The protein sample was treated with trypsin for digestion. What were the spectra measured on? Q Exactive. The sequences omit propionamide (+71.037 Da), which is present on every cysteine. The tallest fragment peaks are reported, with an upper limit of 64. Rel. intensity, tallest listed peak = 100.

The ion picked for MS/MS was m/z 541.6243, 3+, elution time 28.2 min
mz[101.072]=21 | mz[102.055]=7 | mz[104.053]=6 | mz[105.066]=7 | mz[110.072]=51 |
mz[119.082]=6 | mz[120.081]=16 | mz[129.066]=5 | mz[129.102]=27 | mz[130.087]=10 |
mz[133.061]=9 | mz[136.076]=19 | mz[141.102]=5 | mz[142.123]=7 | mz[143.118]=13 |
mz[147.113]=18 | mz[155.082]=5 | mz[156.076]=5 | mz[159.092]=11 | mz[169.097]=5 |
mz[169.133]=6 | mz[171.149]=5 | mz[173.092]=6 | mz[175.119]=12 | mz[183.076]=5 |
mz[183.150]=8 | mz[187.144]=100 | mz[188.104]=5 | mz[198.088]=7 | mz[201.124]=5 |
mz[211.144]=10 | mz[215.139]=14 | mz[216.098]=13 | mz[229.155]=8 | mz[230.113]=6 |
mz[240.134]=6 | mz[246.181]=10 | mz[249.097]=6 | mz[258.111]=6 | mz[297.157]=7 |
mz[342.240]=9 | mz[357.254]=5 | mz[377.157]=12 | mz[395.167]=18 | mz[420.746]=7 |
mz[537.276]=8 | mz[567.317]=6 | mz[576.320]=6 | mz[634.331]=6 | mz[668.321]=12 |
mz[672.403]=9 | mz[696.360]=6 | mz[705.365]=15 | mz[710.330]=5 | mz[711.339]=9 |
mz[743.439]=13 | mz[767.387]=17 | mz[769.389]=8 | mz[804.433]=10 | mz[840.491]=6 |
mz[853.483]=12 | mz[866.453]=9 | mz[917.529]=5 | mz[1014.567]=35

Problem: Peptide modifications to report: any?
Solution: No reportable modification.

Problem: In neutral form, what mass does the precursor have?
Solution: 1621.851 Da, calculated as (m/z − 1.00728) × 3.

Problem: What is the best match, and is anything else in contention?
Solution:
1. TIEQHPLVAMQEVK - 0.99

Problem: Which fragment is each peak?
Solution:
- a2, 187.144
- H immonium, 110.072
- y9, 1014.567
- y1-H2O, 129.102
- Q immonium, 101.072
- internal EQH, 395.167
- y1, 147.113
- y6, 705.365
- b2, 215.139
- internal EQH-H2O, 377.157
- internal PL, 211.144
- y7, 804.433
- y1-NH3, 130.087
- y2, 246.181
- internal PL-CO, 183.150
- y2-NH3, 229.155
- E immonium, 102.055
- internal EQ-CO, 230.113
- internal EQ, 258.111
- y12-NH3++, 696.360
- M immonium, 104.053
- y10-H2O++, 567.317
- y5, 634.331
- y10++, 576.320
- y8, 917.529

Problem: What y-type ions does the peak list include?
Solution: y1, y2, y5, y6, y7, y8, y9 and y10.

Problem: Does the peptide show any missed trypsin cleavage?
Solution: Missed sites: 0.